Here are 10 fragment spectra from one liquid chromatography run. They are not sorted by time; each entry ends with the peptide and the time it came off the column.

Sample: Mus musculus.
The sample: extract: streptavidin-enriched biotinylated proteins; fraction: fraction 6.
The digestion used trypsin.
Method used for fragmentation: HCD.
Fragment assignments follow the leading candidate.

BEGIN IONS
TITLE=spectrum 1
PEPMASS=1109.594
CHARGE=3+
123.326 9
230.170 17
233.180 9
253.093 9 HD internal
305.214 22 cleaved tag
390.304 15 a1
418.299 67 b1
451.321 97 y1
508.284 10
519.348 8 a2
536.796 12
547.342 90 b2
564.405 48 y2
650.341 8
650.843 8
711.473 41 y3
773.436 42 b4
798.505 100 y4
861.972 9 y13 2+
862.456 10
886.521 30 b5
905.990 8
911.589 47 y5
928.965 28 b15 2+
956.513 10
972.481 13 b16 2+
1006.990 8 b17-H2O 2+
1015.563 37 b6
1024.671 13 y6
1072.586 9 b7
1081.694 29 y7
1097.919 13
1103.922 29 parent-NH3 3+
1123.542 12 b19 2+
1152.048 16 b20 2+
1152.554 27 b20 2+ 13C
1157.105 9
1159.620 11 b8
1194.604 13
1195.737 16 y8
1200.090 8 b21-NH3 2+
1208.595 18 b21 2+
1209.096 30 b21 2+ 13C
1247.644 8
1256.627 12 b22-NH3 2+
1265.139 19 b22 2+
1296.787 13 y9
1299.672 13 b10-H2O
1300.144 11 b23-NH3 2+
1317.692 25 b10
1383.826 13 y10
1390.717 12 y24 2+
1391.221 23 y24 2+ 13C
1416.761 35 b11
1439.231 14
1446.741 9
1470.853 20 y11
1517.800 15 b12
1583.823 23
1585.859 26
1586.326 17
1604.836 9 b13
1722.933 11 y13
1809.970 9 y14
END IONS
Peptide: [TMTpro]-IEPELEGSSAVTSHDSSTNGLISFIK[TMTpro] - 0.99
RT: 77.1 min

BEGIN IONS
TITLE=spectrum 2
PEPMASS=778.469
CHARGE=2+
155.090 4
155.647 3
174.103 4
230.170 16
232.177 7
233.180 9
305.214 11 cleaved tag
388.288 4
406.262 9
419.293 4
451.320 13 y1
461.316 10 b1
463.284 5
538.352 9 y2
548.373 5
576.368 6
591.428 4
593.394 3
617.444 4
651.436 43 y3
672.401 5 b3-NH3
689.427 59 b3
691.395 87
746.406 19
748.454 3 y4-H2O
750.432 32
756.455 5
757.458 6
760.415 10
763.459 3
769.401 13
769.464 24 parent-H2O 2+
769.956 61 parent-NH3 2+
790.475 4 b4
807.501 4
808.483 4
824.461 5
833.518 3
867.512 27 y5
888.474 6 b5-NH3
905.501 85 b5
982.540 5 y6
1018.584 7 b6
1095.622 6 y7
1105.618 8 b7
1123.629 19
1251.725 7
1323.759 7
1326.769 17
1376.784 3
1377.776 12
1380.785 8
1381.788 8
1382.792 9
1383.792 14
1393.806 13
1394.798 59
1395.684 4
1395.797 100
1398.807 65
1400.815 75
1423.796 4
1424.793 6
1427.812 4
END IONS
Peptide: [TMTpro]-RIDTDLSK[TMTpro] - 0.99
RT: 32.9 min

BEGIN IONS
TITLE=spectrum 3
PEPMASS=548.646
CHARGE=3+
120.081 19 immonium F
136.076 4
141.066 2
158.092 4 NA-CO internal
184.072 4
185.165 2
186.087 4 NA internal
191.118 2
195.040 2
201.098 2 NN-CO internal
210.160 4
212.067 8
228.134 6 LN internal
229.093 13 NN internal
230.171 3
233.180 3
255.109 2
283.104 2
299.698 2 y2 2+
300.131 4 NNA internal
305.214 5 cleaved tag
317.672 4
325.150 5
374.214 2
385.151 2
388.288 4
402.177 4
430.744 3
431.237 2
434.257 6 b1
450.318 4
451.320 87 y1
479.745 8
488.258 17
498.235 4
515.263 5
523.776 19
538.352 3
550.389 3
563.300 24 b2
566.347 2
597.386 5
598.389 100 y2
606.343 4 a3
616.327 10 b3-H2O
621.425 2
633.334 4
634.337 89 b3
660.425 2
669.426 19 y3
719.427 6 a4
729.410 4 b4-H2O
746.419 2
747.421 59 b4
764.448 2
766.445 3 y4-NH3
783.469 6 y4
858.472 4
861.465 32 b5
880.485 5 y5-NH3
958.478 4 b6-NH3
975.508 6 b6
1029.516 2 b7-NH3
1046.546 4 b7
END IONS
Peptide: [TMTpro]-EEALNNAFK[TMTpro] - 0.99
RT: 50.1 min

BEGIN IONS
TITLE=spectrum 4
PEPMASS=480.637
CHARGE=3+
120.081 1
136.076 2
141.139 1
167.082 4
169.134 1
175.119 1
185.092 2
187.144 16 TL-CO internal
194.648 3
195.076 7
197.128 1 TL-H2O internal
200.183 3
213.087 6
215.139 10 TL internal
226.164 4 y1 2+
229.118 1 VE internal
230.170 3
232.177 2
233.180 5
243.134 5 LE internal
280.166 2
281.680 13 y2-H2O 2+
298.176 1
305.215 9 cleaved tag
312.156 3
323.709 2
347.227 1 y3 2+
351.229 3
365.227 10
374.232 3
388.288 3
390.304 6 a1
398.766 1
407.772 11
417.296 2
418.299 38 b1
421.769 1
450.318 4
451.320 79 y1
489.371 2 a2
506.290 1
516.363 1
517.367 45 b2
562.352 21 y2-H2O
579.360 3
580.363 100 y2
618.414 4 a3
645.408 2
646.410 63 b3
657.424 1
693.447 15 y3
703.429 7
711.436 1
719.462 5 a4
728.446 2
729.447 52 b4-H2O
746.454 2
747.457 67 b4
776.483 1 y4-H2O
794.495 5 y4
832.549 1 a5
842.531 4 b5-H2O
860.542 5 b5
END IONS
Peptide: [TMTpro]-LVETLEK[TMTpro] - 0.99
RT: 59.6 min

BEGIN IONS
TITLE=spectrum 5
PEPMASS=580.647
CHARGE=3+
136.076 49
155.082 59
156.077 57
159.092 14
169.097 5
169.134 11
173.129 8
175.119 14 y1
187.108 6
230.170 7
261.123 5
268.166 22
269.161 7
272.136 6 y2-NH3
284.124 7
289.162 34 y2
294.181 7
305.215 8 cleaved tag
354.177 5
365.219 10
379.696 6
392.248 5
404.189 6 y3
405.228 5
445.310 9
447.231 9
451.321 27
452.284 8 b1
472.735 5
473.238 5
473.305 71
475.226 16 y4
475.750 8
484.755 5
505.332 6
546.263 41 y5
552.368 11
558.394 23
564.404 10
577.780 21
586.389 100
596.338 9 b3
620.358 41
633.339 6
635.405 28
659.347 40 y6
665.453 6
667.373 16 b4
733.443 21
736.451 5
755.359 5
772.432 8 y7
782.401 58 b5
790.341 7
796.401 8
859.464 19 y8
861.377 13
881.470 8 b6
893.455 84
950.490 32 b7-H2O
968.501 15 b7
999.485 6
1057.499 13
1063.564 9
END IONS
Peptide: [TMTpro]-FSGADVSILAADNR - 0.99
RT: 66.2 min

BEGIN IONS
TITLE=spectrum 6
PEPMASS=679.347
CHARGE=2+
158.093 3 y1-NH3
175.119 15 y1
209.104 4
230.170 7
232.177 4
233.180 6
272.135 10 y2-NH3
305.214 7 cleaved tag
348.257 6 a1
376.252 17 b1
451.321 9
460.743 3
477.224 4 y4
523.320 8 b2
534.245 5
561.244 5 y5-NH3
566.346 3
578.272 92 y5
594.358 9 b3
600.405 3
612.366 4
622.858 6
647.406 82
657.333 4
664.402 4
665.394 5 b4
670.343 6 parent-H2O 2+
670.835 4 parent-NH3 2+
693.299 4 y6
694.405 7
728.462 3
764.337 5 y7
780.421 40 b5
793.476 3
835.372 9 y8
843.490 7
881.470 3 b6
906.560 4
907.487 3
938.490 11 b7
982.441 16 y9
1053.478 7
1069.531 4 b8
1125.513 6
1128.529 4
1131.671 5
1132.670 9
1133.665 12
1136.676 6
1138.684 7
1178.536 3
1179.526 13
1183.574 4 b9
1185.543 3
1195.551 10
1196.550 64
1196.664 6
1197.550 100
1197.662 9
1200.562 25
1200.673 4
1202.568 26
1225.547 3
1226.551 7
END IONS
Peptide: [TMTpro]-AFAADTGMNR - 0.99
RT: 28.1 min

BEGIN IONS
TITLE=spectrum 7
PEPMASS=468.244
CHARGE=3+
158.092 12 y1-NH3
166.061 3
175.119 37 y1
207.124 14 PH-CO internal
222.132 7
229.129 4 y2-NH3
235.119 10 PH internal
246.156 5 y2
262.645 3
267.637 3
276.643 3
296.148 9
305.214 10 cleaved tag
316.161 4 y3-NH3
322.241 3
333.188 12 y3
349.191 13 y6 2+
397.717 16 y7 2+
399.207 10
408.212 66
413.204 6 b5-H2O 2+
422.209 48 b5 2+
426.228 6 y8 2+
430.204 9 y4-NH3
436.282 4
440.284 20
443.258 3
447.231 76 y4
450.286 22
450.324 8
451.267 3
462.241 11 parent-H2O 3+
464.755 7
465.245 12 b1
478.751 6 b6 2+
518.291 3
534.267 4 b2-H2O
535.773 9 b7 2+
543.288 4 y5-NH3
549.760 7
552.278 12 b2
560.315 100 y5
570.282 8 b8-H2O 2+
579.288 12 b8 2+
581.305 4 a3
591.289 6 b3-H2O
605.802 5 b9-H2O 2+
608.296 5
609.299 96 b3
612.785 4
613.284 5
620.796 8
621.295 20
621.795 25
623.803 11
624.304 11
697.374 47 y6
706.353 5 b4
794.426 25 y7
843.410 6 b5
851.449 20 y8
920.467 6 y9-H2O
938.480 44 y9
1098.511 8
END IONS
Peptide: [TMTpro]-C[Carbamidomethyl]SGPHINSAR - 0.99
RT: 11.7 min

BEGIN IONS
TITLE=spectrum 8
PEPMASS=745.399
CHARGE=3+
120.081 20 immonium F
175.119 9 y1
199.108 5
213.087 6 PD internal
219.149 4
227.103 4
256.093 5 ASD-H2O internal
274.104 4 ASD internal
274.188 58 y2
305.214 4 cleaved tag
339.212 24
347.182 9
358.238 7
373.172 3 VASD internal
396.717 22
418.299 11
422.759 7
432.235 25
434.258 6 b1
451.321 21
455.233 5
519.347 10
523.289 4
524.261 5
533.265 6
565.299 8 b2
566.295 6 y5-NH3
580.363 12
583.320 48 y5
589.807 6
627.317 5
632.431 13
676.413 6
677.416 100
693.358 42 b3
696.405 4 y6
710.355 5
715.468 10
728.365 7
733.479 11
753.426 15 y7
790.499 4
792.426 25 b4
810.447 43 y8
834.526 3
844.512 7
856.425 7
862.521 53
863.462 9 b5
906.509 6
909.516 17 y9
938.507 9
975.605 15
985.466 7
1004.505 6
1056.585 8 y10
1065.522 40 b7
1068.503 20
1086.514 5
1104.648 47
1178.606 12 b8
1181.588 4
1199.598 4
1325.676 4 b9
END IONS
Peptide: [TMTpro]-EMQVASDLFVGGIPPDVR - 0.99
RT: 77.7 min

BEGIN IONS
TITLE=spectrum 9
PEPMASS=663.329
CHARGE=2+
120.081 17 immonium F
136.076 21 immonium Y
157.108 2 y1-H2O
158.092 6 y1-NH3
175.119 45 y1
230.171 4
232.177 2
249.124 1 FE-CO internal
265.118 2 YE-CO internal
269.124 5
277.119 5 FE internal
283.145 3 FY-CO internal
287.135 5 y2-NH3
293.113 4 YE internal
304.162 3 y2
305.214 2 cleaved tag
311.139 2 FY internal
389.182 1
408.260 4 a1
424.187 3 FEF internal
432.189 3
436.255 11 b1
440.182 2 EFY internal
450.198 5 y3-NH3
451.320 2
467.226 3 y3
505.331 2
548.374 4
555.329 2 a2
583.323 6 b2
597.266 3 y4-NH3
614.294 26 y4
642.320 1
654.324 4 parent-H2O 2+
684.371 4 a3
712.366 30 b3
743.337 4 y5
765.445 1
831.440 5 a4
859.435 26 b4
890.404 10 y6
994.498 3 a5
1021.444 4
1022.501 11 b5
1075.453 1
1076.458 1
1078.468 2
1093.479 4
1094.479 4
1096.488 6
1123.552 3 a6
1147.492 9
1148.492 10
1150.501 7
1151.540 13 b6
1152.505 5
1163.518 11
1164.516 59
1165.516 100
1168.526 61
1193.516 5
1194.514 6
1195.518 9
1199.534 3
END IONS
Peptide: [TMTpro]-MFEFYER - 0.99
RT: 65.3 min

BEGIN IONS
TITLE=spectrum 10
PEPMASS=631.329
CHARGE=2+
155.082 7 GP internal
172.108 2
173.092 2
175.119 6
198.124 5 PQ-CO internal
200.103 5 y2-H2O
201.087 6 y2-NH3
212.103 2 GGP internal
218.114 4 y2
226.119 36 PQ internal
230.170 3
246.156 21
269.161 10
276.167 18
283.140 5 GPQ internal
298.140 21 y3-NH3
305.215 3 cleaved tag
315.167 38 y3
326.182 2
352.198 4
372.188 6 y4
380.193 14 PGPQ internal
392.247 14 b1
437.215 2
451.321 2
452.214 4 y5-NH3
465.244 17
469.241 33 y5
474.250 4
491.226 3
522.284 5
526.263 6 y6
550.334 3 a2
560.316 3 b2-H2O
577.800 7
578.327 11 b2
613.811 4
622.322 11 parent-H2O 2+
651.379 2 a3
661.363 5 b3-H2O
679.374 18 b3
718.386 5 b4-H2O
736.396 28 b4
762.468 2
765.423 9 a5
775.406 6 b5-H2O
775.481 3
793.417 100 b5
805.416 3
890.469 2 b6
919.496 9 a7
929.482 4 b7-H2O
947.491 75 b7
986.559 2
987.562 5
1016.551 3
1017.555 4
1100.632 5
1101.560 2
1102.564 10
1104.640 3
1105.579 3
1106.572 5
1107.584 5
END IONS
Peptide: [TMTpro]-SWTGGPGPQA - 0.99
RT: 35.0 min